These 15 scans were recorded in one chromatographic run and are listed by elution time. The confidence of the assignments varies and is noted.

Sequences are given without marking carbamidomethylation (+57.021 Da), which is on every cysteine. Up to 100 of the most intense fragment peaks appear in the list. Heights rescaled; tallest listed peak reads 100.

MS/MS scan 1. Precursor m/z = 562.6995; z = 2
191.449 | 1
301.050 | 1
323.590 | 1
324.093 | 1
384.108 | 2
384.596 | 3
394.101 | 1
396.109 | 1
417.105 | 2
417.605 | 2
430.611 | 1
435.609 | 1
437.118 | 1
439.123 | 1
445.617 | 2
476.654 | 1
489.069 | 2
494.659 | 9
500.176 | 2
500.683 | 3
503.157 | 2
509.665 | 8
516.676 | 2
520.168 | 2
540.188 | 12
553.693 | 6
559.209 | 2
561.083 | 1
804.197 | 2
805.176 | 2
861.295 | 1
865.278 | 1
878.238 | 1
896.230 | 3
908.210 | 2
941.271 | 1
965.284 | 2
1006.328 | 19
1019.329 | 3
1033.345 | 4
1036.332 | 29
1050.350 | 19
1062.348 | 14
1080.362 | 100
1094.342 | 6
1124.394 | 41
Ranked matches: none found
Neutral mass: 1123.384 Da

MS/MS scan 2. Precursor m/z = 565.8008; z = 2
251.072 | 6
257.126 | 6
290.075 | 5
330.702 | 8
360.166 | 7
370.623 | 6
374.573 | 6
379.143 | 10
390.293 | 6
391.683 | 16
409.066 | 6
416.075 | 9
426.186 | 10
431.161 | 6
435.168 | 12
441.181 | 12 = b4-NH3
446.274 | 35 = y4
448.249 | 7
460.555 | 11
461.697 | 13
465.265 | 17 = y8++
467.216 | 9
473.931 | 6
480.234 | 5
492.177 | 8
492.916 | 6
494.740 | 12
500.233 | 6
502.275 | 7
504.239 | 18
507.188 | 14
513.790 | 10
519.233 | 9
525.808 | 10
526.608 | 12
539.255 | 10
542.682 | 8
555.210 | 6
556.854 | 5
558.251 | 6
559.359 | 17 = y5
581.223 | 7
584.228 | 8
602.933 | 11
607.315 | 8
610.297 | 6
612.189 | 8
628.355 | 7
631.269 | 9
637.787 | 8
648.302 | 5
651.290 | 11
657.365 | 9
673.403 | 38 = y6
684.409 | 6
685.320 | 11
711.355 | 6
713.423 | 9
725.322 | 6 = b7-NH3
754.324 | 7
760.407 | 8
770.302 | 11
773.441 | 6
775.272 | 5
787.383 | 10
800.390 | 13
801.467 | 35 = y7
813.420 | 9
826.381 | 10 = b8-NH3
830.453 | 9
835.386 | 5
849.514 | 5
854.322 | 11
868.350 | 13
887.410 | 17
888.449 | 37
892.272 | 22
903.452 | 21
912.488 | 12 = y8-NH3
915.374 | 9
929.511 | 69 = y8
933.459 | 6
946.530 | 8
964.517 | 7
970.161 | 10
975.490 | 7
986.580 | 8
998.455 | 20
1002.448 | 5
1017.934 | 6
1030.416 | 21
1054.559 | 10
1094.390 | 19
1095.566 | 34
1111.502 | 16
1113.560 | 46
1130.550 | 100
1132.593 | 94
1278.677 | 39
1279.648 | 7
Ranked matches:
* SNQQNLGTIR (fairly confident, 90%)
Neutral mass: 1129.587 Da

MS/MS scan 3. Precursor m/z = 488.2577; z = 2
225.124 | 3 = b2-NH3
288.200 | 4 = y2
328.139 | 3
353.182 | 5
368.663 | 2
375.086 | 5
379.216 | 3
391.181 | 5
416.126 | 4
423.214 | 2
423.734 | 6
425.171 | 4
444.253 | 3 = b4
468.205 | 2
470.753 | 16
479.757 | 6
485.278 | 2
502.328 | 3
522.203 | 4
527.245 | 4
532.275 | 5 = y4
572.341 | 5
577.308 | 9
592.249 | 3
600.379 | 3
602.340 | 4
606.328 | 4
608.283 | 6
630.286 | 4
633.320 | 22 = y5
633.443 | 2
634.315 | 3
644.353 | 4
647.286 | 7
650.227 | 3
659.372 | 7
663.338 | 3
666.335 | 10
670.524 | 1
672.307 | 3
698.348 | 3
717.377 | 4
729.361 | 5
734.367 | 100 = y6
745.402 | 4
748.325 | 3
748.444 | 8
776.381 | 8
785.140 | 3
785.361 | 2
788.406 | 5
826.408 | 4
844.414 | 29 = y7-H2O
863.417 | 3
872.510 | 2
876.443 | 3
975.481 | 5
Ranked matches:
* LQTTEDLR (tentative, 55%)
Neutral mass: 974.501 Da

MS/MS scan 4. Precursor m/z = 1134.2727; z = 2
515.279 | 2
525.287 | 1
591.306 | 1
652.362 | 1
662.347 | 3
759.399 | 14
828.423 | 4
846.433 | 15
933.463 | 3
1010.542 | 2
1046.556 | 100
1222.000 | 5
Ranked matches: unidentified
Neutral mass: 2266.531 Da

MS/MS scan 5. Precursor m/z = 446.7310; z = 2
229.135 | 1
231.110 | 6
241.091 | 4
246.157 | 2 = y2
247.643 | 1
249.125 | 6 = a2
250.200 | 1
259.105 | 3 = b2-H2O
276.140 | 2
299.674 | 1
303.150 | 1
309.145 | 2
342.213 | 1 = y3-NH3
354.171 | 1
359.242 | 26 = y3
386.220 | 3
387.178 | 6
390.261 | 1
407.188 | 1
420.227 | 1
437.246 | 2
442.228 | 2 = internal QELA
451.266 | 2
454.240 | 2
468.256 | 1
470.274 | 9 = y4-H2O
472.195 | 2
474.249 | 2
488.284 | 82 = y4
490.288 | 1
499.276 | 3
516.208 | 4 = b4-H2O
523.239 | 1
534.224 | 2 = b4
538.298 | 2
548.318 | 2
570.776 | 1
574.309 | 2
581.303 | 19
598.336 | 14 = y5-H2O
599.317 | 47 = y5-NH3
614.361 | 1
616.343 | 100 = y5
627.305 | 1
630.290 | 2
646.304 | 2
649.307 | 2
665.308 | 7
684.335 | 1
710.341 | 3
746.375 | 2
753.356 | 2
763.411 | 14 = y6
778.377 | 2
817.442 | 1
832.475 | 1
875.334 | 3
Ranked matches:
* EFQELAR (fairly confident, 95%)
Neutral mass: 891.447 Da

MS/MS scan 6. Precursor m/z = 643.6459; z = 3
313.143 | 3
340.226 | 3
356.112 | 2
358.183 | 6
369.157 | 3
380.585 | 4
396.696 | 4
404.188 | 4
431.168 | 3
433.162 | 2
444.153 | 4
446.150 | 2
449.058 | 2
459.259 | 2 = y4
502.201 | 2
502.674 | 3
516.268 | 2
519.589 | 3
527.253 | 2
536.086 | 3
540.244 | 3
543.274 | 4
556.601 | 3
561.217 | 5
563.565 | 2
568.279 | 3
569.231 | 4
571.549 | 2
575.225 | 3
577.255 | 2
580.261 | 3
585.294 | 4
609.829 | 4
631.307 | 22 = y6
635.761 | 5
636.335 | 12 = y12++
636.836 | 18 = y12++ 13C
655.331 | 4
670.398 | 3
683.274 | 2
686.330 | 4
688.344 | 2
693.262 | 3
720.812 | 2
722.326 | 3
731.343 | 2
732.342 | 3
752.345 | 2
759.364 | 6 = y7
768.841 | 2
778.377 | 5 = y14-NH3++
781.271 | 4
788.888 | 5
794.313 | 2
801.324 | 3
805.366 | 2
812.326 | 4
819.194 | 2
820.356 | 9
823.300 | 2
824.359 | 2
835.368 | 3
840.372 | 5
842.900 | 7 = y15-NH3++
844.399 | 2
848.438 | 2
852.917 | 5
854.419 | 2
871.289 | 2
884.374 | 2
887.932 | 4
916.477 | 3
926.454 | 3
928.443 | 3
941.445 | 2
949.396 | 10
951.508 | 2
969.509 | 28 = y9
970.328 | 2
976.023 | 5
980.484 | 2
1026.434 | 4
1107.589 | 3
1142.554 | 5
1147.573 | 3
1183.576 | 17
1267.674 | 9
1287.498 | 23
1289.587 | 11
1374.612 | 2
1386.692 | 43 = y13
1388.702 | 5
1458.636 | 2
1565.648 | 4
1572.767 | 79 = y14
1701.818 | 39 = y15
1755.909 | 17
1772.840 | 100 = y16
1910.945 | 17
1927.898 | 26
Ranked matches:
* GVAEWDSSKPLQGDQSPK (leaning, 75%)
Neutral mass: 1927.916 Da

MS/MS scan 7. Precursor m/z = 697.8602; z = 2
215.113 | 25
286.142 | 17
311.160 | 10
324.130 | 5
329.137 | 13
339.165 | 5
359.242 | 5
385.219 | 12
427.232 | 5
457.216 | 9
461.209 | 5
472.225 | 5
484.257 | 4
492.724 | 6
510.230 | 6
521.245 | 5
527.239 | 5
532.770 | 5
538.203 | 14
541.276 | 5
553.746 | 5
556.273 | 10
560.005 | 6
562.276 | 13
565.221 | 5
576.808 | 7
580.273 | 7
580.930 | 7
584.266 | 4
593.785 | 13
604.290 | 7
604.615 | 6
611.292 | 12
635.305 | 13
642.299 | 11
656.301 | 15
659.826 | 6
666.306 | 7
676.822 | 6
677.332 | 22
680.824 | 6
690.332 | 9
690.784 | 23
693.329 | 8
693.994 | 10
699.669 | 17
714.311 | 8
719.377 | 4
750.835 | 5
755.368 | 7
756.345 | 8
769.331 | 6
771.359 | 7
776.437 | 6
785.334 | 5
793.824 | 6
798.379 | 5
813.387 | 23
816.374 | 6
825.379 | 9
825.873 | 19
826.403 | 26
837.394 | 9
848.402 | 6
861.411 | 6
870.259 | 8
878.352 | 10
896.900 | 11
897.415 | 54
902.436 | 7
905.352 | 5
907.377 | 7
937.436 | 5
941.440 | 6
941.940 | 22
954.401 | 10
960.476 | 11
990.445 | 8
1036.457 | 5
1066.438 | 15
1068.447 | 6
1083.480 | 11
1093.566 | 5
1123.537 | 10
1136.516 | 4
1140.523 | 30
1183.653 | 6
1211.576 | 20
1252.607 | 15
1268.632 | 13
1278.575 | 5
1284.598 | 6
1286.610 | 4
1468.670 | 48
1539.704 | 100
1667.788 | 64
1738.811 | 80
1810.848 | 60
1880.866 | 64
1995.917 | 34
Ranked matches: none found
Neutral mass: 1393.706 Da

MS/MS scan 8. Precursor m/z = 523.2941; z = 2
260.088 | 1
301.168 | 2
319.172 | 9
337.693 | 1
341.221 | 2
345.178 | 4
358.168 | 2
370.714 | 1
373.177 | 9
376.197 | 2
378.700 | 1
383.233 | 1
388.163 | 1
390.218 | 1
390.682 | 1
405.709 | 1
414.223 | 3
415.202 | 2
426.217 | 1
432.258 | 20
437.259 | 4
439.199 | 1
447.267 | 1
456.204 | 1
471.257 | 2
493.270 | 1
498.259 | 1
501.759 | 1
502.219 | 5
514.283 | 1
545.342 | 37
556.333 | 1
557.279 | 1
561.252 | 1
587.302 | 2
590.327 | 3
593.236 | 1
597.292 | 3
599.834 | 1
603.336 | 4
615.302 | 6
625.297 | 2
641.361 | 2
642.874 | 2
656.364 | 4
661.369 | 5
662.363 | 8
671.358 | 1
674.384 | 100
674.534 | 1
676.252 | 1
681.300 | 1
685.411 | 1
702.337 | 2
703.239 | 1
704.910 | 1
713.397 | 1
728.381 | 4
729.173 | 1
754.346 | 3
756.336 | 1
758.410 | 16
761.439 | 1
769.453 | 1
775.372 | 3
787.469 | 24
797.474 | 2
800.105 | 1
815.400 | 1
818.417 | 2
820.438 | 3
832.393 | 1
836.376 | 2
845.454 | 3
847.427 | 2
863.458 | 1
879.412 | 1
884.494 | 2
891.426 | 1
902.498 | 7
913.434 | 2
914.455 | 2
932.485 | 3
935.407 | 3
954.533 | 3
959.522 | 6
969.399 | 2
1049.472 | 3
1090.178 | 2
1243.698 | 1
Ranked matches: unknown
Neutral mass: 1044.574 Da
Seems to contain ions of: SGDIELLSGR, charge 2, m/z 523.78; its peaks: 260.088 (b3), 319.172 (y3), 432.258 (y4), 545.342 (y5), 615.302 (b6), 674.384 (y6), 728.381 (b7), 787.469 (y7), 902.498 (y8), 959.522 (y9)

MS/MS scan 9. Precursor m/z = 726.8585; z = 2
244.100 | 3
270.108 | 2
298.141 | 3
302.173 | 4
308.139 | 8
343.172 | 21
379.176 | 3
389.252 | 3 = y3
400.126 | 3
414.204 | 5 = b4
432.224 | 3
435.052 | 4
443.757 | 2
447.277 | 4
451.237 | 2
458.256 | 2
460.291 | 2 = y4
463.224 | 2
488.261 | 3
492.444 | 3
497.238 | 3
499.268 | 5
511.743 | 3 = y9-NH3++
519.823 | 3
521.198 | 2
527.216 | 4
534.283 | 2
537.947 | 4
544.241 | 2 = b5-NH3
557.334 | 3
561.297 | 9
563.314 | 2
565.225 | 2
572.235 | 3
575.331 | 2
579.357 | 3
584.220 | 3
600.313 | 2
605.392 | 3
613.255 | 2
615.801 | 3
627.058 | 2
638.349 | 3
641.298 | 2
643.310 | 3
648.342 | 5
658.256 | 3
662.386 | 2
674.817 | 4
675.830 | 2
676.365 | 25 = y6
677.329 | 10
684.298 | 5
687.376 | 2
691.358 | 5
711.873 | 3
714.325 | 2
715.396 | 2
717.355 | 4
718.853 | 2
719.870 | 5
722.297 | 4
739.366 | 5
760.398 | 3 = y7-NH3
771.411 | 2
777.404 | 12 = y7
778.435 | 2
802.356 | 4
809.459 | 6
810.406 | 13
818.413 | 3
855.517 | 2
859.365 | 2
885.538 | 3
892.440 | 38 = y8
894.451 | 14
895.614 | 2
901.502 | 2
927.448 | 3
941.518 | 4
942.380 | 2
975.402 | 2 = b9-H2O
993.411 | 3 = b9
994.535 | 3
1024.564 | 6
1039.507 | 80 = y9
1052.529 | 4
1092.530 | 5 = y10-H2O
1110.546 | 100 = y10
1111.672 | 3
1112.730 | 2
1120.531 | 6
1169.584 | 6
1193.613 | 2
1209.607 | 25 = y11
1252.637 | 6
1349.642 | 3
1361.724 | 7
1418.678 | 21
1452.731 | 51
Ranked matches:
* NEVAFDTDTALTR (confident, 98%)
Neutral mass: 1451.702 Da

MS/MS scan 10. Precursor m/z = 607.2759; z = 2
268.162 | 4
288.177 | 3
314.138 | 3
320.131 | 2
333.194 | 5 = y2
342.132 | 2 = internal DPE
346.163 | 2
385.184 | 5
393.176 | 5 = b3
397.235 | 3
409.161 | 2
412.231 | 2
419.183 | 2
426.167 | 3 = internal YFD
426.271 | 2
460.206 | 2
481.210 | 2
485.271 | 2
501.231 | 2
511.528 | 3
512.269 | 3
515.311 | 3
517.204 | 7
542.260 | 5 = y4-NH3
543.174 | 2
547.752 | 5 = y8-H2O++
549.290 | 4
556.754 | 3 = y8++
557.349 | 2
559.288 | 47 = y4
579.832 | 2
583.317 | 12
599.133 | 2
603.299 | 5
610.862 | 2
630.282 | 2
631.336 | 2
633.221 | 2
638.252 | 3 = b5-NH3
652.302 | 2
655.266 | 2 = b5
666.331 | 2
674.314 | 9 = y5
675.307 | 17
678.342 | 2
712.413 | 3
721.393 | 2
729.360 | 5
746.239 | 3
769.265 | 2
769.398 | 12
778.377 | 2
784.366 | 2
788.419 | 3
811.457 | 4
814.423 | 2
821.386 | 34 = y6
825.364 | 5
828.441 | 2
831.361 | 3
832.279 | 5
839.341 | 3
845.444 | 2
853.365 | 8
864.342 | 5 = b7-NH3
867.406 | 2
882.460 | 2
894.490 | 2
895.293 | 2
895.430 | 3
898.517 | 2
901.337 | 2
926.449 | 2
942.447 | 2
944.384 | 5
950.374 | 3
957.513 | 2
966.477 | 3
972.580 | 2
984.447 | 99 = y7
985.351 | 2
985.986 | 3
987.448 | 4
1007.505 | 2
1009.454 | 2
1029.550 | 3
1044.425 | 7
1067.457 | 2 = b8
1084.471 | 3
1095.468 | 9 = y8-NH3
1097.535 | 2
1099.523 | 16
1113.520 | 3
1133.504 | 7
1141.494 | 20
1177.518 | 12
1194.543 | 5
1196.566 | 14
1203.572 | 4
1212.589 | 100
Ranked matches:
* TQYFDPEWK (fairly confident, 95%)
Neutral mass: 1212.537 Da

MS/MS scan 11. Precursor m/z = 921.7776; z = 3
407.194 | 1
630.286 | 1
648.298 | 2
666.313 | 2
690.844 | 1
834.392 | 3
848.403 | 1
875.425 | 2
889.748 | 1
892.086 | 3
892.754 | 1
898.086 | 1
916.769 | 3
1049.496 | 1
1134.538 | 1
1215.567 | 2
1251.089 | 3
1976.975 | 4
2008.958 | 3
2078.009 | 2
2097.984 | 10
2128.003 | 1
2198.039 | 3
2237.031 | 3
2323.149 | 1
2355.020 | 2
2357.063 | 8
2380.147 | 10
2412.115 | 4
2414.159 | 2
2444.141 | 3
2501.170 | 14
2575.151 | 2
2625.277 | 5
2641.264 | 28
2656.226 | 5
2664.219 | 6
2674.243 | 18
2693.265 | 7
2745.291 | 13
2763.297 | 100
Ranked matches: no reliable match
Neutral mass: 2762.311 Da

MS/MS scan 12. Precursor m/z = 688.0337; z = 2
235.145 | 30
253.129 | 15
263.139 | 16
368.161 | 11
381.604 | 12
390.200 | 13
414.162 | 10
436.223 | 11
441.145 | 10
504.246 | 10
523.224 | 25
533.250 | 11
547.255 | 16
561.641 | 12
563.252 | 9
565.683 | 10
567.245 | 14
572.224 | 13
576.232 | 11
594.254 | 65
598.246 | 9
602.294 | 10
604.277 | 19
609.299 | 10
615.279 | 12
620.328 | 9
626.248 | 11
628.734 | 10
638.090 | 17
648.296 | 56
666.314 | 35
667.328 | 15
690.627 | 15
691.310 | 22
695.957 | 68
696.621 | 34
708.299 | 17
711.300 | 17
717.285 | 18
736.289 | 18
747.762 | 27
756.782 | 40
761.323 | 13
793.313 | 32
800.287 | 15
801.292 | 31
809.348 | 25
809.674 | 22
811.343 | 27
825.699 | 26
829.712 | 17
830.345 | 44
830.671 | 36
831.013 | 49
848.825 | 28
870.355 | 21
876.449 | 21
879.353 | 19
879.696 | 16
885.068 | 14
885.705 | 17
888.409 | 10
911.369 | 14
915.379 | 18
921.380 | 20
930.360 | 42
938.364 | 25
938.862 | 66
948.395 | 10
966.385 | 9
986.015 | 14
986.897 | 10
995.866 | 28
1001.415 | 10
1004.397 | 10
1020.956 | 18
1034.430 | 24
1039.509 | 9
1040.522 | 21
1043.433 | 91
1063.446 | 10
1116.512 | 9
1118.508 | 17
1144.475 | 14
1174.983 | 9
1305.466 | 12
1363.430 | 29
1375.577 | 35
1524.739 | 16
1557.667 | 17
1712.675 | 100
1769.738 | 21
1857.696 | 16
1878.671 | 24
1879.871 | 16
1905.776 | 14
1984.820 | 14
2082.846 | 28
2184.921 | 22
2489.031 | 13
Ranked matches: unidentified
Neutral mass: 1374.053 Da

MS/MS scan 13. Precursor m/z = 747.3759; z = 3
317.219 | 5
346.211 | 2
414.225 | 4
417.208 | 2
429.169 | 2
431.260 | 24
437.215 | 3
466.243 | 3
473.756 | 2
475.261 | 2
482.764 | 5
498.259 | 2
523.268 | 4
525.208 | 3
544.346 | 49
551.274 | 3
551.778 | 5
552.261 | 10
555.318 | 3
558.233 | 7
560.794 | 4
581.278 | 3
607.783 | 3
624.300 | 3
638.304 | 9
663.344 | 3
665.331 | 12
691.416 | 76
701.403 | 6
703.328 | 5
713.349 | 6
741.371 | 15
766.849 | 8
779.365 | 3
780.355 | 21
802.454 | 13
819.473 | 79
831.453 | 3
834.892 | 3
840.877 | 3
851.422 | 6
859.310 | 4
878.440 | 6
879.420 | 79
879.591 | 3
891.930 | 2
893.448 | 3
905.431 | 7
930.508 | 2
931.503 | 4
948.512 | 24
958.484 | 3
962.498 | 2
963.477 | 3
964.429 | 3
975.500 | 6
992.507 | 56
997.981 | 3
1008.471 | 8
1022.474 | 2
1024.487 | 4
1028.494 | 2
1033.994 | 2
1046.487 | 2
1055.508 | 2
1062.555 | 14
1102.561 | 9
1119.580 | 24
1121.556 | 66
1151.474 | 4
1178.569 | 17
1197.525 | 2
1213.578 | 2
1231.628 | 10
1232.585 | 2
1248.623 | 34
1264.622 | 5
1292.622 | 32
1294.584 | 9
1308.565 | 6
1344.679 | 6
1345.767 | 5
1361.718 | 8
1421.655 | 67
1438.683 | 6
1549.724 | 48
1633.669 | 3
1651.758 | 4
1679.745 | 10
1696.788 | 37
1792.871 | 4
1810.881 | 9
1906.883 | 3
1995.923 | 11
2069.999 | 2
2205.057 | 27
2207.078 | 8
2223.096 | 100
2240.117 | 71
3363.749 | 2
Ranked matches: unknown
Neutral mass: 2239.106 Da

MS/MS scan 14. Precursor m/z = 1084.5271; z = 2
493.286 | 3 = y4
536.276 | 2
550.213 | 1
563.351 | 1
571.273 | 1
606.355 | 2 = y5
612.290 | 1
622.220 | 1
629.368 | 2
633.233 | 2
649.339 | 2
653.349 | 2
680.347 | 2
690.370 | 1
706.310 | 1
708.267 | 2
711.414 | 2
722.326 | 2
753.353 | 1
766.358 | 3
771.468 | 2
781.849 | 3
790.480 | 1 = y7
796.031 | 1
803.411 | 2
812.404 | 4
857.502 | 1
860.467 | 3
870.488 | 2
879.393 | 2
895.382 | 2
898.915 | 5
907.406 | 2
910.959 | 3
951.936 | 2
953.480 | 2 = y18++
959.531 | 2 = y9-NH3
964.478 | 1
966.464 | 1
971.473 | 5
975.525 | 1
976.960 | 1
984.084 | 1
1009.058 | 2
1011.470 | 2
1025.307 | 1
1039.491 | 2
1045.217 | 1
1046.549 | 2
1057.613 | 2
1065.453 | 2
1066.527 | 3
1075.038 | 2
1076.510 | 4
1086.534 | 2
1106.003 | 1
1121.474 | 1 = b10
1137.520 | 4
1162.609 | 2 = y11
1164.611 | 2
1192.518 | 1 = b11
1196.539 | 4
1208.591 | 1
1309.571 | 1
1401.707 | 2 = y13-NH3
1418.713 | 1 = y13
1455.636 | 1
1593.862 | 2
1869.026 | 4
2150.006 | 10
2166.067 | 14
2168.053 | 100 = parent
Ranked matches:
* VYAEADTQQDADALALQFAK (fairly confident, 85%)
Neutral mass: 2167.040 Da

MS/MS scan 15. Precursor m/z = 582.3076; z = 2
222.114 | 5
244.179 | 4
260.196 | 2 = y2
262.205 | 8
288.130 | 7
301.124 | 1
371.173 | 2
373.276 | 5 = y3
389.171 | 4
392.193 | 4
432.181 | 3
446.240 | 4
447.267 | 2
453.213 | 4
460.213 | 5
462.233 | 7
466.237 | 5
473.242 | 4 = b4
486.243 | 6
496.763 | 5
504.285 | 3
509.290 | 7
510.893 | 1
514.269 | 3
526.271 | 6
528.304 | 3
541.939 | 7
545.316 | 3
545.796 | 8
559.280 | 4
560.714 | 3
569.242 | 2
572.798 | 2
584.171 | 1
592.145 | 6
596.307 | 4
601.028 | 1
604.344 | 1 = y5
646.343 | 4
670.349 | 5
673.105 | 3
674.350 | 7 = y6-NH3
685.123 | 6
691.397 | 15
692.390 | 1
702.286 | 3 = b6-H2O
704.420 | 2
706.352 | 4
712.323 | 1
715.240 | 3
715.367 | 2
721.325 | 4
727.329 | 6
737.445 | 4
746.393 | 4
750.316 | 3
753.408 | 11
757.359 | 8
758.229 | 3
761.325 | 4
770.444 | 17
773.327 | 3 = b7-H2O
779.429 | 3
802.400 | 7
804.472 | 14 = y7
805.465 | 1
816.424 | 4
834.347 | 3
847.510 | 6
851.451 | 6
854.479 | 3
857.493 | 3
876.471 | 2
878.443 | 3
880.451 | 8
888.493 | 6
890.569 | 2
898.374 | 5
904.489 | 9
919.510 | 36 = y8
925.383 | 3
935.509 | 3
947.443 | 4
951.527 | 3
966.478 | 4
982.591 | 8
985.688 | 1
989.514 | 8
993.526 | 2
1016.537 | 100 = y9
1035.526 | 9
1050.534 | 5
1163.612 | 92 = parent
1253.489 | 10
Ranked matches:
* FPDLSCAILK (leaning, 75%)
Neutral mass: 1162.601 Da

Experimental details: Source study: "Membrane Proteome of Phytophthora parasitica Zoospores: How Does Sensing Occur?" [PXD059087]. This one is from Phytophthora nicotianae. Protease: trypsin. These spectra were measured on timsTOF Pro.